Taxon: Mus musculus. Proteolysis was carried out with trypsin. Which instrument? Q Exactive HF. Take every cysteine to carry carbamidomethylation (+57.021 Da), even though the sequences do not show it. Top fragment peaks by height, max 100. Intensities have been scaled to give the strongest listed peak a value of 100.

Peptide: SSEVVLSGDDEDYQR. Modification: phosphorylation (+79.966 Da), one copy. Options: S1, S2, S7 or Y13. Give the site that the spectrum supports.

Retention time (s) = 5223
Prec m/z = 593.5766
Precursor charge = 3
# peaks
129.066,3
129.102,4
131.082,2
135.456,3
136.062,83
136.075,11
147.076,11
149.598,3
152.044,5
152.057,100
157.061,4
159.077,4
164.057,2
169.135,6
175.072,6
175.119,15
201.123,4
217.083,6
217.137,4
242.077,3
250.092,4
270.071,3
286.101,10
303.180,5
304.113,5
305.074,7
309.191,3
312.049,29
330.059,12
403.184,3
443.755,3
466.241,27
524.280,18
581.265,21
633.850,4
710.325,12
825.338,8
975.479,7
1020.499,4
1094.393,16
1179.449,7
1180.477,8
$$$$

The site is S7: SSEVVLS(+79.97)GDDEDYQR. S7, not S2, is consistent with b2 at 175.072, b3 at 304.113 and b4 at 403.184. Ion evidence (b2 at 175.072, b3 at 304.113 and b4 at 403.184) fits S7, not S1. S7, not Y13, is consistent with y3 at 466.241, y4 at 581.265 and y6 at 825.338.

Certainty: 99%
Matched peaks:
175.119: y1
303.180: y2
466.241: y3
581.265: y4
825.338: y6
175.072: b2
304.113: b3
403.184: b4
157.061: b2-H2O
286.101: b3-H2O
147.076: a2
136.075: Y immonium